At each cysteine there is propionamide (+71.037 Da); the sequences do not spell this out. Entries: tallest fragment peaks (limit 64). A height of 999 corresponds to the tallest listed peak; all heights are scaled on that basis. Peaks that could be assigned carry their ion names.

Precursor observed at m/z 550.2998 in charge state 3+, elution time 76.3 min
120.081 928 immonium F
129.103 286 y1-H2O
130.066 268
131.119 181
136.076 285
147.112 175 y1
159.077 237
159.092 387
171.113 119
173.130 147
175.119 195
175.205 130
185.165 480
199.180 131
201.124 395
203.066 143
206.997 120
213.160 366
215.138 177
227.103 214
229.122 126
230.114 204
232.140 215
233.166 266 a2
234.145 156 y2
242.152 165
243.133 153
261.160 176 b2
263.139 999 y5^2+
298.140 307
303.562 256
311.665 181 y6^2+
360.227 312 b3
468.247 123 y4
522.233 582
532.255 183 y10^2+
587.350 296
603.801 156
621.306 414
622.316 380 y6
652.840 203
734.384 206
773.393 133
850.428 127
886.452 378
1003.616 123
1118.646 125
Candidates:
1. LFVLLPEQSPGSFSK | 90%
Elemental formula: C78H121N17O22 | Monoisotopic mass: 1647.8872 Da | Backbone bonds with an ion: 8 of 14 | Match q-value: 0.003 | Observed mass: 1647.878 Da | Residues the ladder does not order: L1-F2, P6-S9, S12-F13

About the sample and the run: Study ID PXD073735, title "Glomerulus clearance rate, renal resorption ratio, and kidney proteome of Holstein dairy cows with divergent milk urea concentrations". Taxon: Bos taurus. Experimental condition: strain: German Holstein; material: kidney cortex and medulla; medium: total mixed ration, 15% crude protein. The proteins were cleaved with trypsin. Source instrument: Q Exactive HF.